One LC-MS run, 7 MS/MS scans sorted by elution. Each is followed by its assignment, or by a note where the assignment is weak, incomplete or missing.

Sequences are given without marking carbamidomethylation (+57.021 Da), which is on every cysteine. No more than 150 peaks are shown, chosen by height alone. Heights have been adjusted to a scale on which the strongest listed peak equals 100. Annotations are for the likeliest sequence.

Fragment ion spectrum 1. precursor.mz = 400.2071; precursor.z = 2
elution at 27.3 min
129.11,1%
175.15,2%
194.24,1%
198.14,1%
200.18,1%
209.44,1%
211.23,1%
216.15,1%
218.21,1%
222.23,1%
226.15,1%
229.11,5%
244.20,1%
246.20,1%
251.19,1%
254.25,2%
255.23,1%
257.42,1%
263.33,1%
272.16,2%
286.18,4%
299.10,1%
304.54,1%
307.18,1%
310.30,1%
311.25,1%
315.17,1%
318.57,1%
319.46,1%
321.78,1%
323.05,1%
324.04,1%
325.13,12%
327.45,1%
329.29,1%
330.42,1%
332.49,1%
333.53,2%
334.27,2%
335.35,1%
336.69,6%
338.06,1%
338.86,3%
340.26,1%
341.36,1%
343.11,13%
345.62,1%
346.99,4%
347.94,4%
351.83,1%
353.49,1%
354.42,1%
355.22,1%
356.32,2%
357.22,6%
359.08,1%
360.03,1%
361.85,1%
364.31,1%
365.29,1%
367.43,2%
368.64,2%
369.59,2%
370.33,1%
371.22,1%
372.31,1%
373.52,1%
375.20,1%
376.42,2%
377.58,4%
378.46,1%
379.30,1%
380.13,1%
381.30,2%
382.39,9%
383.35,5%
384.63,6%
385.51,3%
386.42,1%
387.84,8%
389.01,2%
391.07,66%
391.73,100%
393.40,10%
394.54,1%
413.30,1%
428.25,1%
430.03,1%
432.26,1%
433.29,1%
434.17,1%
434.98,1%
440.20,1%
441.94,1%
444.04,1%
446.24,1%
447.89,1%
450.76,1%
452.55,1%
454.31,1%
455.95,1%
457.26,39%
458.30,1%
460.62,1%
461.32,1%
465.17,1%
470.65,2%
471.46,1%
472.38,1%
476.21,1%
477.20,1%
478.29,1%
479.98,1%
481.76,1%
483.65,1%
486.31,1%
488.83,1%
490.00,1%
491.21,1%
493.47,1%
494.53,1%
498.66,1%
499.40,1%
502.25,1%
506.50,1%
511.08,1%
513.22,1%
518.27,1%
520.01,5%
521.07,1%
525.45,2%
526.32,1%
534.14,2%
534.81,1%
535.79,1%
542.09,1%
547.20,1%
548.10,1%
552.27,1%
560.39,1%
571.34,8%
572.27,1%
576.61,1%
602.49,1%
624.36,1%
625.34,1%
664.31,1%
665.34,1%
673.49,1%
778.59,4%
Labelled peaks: 457.26 = y4 | 571.34 = y5 | 286.18 = y5++ | 336.69 = y6++ | 343.11 = b3 | 325.13 = b3-H2O | 391.07 = precursor-H2O++ | 458.30 = y4 M+1 | 572.27 = y5 M+1
Candidates: {"(+27.99)-VTNPNAR": "highly likely, 85%"}

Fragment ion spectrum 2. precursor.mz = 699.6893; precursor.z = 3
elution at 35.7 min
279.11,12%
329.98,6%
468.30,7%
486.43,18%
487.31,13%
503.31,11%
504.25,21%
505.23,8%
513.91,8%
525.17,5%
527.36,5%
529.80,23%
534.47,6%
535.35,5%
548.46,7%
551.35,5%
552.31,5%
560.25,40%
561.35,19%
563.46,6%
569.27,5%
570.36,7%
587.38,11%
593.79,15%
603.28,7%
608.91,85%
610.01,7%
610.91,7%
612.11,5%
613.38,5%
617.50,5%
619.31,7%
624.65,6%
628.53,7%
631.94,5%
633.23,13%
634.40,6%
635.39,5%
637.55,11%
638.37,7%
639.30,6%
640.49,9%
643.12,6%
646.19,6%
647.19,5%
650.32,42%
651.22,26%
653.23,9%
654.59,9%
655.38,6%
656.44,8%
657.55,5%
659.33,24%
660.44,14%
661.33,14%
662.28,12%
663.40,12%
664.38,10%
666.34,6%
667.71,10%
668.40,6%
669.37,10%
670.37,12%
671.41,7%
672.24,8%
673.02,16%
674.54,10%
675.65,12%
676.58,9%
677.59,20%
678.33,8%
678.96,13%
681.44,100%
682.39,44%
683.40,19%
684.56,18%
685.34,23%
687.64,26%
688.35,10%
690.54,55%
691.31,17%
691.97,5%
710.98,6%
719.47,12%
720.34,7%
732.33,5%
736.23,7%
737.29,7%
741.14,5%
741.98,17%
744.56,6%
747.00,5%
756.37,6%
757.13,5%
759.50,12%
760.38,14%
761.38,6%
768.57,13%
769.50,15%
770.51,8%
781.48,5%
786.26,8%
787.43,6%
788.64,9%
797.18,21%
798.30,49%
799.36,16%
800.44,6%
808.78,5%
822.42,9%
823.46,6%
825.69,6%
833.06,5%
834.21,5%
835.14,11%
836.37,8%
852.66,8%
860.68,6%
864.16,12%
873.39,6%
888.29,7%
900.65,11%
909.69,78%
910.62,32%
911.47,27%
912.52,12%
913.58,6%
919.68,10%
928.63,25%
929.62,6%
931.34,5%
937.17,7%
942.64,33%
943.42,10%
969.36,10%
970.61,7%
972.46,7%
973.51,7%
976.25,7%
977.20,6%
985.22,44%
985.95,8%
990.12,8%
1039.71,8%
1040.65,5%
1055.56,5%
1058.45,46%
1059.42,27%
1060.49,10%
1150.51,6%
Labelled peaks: -
Candidates: not identified

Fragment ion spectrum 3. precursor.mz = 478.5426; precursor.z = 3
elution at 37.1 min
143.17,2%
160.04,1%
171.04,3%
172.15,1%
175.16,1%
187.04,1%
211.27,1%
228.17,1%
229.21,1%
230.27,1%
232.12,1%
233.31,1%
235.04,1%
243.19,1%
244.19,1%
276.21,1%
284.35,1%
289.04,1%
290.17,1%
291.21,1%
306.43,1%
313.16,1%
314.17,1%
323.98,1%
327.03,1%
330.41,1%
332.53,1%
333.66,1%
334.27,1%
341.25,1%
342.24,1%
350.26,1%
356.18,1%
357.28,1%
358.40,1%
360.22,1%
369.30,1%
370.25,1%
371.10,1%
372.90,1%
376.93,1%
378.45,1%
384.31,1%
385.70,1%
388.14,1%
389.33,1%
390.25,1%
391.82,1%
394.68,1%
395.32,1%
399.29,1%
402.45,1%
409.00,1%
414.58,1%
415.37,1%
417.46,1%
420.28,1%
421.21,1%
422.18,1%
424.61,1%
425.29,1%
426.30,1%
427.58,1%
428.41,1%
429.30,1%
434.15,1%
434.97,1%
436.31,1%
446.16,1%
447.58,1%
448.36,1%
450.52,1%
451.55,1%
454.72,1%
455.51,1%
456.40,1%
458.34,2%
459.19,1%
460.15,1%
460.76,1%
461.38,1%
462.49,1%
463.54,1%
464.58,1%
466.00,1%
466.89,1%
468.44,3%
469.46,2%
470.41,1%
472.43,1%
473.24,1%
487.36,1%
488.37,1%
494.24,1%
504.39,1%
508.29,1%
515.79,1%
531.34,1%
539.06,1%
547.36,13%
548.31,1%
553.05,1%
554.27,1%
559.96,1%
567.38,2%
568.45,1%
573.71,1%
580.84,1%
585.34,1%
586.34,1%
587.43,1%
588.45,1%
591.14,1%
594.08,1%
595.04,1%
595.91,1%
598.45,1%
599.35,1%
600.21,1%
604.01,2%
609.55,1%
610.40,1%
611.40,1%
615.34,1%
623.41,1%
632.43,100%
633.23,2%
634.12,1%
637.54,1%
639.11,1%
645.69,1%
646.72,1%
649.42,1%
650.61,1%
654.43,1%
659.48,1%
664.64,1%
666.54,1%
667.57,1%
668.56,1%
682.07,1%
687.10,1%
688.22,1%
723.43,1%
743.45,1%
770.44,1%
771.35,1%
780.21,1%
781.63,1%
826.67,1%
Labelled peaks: 547.36 = y8++ | 632.43 = y10++ | 171.04 = b2
Candidates: {"AVGIWHCGS(+27.99)CMK": "less likely, 35%"}

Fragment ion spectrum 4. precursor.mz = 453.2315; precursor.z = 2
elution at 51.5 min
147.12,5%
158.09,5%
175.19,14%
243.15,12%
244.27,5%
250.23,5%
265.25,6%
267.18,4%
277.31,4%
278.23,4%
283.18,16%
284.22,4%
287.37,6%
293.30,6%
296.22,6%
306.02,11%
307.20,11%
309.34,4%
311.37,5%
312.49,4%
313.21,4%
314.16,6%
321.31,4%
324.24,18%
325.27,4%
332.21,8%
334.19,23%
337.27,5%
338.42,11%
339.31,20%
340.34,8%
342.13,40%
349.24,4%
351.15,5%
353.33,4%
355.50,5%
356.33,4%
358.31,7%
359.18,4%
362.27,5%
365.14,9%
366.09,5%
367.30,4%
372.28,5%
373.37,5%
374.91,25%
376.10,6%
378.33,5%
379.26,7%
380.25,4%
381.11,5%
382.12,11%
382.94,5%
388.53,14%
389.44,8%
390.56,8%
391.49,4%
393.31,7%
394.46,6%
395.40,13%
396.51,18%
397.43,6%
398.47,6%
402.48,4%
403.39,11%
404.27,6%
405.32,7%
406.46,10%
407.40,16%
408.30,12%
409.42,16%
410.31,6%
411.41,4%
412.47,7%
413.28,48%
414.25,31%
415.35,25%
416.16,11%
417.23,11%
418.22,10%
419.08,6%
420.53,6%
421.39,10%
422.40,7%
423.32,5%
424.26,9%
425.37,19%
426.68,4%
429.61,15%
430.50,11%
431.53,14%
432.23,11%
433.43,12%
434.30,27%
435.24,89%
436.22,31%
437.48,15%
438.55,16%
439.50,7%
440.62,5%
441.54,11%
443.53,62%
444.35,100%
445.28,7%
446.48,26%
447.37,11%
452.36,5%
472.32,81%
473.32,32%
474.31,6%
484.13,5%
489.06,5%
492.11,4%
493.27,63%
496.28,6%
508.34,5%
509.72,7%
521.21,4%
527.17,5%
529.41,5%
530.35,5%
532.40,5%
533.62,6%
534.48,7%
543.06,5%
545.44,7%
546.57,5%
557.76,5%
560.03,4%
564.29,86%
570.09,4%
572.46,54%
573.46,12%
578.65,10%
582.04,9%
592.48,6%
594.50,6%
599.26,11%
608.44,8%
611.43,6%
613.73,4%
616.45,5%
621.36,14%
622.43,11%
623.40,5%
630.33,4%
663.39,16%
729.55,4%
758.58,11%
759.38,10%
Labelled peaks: 147.12 = y1 | 307.20 = y2 | 493.27 = y3 | 564.29 = y4 | 663.39 = y5 | 243.15 = b2 | 342.13 = b3 | 413.28 = b4 | 599.26 = b5 | 324.24 = b3-H2O | 444.35 = precursor-H2O++
Candidates: {"(+27.99)-ITVAWCK": "more likely than not, 65%", "IT(+27.99)VAWCK": "less likely, 20%"}
The site of the modification is ambiguous.

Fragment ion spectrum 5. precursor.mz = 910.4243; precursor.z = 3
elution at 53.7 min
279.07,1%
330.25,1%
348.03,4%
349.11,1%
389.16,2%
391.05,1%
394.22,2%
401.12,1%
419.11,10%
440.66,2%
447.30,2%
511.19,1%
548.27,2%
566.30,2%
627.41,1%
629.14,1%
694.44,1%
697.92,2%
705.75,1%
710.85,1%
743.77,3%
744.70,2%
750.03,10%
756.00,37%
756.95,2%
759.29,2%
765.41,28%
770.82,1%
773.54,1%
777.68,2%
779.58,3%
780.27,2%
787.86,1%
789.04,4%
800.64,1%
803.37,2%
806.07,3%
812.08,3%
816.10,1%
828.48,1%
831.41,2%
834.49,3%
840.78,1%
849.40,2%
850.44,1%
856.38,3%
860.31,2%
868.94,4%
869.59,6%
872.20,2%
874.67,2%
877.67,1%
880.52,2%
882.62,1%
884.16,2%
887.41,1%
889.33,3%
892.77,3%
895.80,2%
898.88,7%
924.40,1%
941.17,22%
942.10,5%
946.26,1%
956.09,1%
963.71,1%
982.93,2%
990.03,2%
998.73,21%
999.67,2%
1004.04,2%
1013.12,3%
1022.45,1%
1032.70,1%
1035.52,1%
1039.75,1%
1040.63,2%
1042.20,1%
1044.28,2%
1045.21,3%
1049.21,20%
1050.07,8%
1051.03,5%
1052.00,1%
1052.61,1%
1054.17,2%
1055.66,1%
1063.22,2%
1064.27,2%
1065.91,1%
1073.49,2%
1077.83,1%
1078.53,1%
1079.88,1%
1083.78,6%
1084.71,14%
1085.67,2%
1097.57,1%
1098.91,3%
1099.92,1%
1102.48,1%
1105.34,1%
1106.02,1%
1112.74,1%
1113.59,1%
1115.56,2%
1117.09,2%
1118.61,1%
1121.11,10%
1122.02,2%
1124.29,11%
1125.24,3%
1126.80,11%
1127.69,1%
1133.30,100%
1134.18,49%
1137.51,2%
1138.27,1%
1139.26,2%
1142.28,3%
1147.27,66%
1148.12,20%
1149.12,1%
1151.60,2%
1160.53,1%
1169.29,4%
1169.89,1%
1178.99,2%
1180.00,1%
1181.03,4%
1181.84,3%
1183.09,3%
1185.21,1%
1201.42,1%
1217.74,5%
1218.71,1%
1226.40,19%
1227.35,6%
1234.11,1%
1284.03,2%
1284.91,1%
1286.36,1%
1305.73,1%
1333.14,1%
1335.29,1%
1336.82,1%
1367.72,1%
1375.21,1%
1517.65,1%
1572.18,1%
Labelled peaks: 868.94 = y15++ | 941.17 = y17++ | 998.73 = y18++ | 1049.21 = y19++ | 1084.71 = y20++ | 1133.30 = y21++ | 756.00 = y21+++ | 1226.40 = y23++ | 1139.26 = b22++ | 750.03 = y21-NH3+++ or y21-H2O+++ | 1124.29 = y21-NH3++ or y21-H2O++
Candidates: {"YDS(+27.99)APATDGSGTALGWTVAWKNNYR": "about even, 50%", "(+27.99)-YDSAPATDGSGTALGWTVAWKNNYR": "less likely, 35%"}
The site of the modification is ambiguous.

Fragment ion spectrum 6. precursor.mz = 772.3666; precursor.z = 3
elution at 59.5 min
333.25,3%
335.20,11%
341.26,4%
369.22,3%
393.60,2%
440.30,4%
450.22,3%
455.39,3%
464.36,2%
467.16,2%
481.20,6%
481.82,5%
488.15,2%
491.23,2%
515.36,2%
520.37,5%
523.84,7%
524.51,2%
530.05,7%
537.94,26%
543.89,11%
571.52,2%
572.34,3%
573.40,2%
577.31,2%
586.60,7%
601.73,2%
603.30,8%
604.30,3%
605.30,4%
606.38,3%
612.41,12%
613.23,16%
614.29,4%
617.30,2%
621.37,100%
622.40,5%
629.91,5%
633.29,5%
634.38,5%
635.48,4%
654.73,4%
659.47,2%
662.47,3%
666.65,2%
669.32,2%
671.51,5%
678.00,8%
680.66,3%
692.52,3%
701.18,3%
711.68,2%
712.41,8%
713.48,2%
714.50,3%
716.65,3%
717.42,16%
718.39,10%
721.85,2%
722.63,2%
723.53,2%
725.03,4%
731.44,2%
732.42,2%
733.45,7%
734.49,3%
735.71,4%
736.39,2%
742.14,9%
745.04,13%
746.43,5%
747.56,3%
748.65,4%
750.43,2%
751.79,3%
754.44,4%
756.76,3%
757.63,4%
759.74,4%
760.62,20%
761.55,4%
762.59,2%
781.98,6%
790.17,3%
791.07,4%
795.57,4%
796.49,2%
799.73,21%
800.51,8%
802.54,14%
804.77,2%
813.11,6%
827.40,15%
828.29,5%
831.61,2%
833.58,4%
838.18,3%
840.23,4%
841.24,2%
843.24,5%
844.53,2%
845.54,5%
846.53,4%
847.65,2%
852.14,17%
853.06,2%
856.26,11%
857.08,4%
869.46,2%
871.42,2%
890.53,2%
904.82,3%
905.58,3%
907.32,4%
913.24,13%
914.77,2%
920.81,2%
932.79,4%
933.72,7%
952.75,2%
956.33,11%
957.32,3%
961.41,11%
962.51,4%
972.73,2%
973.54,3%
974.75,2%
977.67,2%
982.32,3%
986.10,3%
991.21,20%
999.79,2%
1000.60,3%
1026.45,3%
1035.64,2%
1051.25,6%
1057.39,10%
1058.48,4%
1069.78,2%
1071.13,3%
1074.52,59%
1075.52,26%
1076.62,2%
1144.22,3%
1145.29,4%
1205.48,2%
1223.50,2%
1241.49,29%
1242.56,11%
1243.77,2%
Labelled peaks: 335.20 = y2 | 450.22 = y3 | 613.23 = y4 | 712.41 = y5 | 827.40 = y6 | 956.33 = y7 | 1057.39 = y8 | 1241.49 = y10 | 621.37 = y10++ | 678.00 = y11++ | 799.73 = y13++ | 856.26 = y14++ | 717.42 = b5 | 961.41 = b7 | 1074.52 = b8 | 537.94 = b8++ | 745.04 = b12++ | 802.54 = b13++ | 852.14 = b14++ | 991.21 = b16++ | 612.41 = y10-H2O++ | 614.29 = y4 M+1 | 713.48 = y5 M+1 | 828.29 = y6 M+1 | 957.32 = y7 M+1 | 962.51 = b7 M+1 | 1058.48 = y8 M+1 | 1075.52 = b8 M+1 | 1242.56 = y10 M+1
Candidates: {"(+27.99)-KFHYLPFLPSTEDVYDCR": "more likely than not, 65%", "K(+27.99)FHYLPFLPSTEDVYDCR": "less likely, 10%"}
The site of the modification is ambiguous.

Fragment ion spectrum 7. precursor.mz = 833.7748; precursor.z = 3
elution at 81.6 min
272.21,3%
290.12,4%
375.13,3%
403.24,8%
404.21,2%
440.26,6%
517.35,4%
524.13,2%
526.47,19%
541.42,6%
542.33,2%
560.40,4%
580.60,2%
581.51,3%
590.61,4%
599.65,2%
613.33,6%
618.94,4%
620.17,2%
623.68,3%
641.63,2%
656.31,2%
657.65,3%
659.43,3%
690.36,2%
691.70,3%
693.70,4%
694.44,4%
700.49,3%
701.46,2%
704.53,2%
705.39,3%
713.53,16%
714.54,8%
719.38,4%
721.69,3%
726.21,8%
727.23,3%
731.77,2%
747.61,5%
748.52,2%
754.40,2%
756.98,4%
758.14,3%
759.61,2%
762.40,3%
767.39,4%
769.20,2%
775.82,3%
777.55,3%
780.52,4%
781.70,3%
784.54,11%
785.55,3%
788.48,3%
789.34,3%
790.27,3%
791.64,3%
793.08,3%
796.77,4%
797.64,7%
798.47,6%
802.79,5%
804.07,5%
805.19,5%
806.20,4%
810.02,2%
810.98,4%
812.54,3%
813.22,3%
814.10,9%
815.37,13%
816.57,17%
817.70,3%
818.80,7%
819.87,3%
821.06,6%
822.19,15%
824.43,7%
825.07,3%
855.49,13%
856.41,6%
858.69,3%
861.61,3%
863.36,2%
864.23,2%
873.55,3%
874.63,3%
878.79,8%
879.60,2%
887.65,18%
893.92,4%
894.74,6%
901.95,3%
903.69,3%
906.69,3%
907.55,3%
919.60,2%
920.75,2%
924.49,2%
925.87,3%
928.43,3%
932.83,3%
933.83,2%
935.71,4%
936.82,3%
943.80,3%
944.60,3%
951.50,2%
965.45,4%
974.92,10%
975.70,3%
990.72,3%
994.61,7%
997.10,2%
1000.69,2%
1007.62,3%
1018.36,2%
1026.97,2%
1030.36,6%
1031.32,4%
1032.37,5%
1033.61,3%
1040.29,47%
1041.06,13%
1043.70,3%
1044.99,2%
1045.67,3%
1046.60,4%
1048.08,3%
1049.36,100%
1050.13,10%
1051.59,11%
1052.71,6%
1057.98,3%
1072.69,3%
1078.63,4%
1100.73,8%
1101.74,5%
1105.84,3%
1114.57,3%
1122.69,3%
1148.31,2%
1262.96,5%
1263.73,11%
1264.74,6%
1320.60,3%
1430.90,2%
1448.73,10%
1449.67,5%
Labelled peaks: 440.26 = y4 | 541.42 = y5 | 656.31 = y6 | 713.53 = y7 | 784.54 = y8 | 855.49 = y9 | 1051.59 = y11 | 526.47 = y11++ | 887.65 = y17++ | 1049.36 = y20++ | 290.12 = b2 | 403.24 = b3 | 613.33 = b5 | 873.55 = b7 | 1100.73 = b9 | 1263.73 = b10 | 1448.73 = b12 | 878.79 = y17-H2O++ | 1040.29 = y20-H2O++ | 814.10 = y16++ or b14-H2O++ | 404.21 = b3 M+1 | 542.33 = y5 M+1 | 714.54 = y7 M+1 | 785.55 = y8 M+1 | 856.41 = y9 M+1 | 1052.71 = y11 M+1 | 1101.74 = b9 M+1 | 1264.74 = b10 M+1 | 1449.67 = b12 M+1
Candidates: {"(+27.99)-NFLPILFNLYGQPVAAGDTPAPR": "highly likely, 85%"}

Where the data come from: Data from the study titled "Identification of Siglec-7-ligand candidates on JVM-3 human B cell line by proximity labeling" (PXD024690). Biological source: Homo sapiens. Conditions of this sample: strain: JVM-3; material: cells; treatment: Siglec-7-Fc bait; extract: streptavidin pull-down of proximity-biotinylated proteins. Digestion: trypsin. These are CID spectra acquired on LTQ Orbitrap Elite. Fragment masses are of low resolution, good to about 0.5 m/z.